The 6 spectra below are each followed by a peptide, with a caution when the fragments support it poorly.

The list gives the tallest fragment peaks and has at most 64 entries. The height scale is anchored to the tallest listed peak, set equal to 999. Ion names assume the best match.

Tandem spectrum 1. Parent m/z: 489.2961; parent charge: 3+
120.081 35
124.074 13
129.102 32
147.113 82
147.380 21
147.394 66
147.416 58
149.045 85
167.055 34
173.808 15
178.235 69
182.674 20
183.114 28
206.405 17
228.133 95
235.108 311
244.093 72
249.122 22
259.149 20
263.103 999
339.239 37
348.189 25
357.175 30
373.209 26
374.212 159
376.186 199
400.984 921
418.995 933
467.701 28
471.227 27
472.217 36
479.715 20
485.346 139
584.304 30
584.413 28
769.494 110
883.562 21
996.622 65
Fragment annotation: 147.113 [y1 +K], 485.346 [y4 +PLK], 584.413 [y5 +V], 769.494 [y7 +GQ], 996.622 [y9 +NL], 228.133 [b2 +IN], 357.175 [b3 +E], 584.304 [b5 +LN], 129.102 [y1-H2O]
Top candidate: INELNLGQVPLKK (strong, 90%)
Theoretical neutral mass: 1464.8664 Da
Intensity explained: 12%
Order taken from the database: I1-N2, G7-Q8, P10-K12

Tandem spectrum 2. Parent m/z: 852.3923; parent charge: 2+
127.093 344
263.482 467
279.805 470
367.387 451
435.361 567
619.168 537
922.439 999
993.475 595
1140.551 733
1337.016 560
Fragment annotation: 922.439 [y8], 993.475 [y9 +A], 1140.551 [y10 +F]
Top candidate: DSTM[+15.9949]LFAAPQC[+57.0215]VGYK (weak, 60%)

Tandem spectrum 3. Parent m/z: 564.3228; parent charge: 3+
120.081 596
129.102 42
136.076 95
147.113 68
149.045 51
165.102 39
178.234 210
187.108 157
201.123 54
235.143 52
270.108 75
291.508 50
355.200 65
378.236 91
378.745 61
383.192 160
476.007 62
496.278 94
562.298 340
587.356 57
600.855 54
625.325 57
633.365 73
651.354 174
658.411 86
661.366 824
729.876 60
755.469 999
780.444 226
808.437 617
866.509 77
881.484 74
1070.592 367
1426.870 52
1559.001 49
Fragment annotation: 147.113 [y1 +K], 658.411 [y6], 755.469 [y7 +P], 378.236 [y7^2], 562.298 [b4], 661.366 [b5 +V], 808.437 [b6 +F], 129.102 [y1-H2O], 780.444 [a6], 270.108 [internal PGD], 383.192 [internal PGDI], 496.278 [internal PGDII], 120.081 [F immonium], 136.076 [Y immonium]
Top candidate: LRYEVFQPGDIIIK (strong, 90%)
Theoretical neutral mass: 1689.9454 Da
Intensity explained: 69%
Order taken from the database: L1-E4, G9-I13

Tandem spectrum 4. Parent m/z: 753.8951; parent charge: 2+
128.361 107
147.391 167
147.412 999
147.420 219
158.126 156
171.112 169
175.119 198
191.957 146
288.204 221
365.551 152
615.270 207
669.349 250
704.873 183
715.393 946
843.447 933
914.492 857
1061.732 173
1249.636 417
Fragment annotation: 175.119 [y1 +R], 715.393 [y6], 843.447 [y7 +Q], 914.492 [y8 +A], 1249.636 [y11 +PTH], 171.112 [b2 +VA]
Top candidate: VASPTHAQPSVWAR (strong, 90%)
Theoretical neutral mass: 1505.7739 Da
Intensity explained: 54%
Order taken from the database: V1-A2, P4-H6, P9-A13

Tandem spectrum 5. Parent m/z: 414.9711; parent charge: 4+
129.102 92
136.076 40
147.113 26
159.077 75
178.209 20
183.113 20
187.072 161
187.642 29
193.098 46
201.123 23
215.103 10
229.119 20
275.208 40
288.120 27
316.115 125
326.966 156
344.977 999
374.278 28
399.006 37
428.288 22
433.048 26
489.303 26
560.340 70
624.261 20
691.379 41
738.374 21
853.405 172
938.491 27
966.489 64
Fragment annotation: 147.113 [y1 +K], 275.208 [y2 +K], 374.278 [y3 +V], 187.642 [y3^2], 489.303 [y4 +D], 560.340 [y5 +A], 691.379 [y6 +M], 738.374 [b6], 853.405 [b7 +D], 966.489 [b8 +L], 129.102 [y1-H2O], 938.491 [a8]
Top candidate: TKHELEDLMADVKK (very strong, 99%)
Theoretical neutral mass: 1655.8553 Da
Intensity explained: 26%
Order taken from the database: T1-E6

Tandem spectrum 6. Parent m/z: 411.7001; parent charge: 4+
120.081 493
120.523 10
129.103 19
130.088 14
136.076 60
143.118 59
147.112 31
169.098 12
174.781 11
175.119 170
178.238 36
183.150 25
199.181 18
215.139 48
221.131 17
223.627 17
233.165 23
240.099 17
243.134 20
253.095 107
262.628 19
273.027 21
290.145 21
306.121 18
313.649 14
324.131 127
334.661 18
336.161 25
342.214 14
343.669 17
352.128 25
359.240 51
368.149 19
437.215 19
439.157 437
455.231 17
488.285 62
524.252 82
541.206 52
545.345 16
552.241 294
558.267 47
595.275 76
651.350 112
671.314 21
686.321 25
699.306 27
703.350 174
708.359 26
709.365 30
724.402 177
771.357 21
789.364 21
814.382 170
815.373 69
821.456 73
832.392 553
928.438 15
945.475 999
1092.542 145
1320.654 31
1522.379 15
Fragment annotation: 175.119 [y1 +R], 290.145 [y2 +D], 223.627 [y3^2 +R], 703.350 [y5 +QE], 832.392 [y6 +E], 945.475 [y7 +L], 1092.542 [y8 +F], 1320.654 [y10 +DL], 324.131 [b3 +DAH], 439.157 [b4 +D], 552.241 [b5 +L], 699.306 [b6 +F], 558.267 [y4-NH3], 686.321 [y5-NH3], 343.669 [y5-NH3^2], 814.382 [y6-H2O], 306.121 [b3-H2O], 671.314 [a6], 215.139 [internal LE-CO], 243.134 [internal LE], 253.095 [internal HD], 437.215 [internal AHDL], 120.081 [F immonium]
Top candidate: DAHDLFLEQERDR (very strong, 99%)
Theoretical neutral mass: 1642.7699 Da
Intensity explained: 74%
Order taken from the database: D1-H3, Q9-E10

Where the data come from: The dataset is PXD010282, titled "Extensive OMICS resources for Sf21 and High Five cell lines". The study covers Spodoptera frugiperda and Trichoplusia ni. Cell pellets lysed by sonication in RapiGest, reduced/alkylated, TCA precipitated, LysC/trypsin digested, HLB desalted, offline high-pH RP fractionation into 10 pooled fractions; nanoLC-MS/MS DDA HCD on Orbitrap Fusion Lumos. The proteins had been digested by trypsin. Processing: isotope clusters collapsed and converted to charge 1; other peaks left as measured.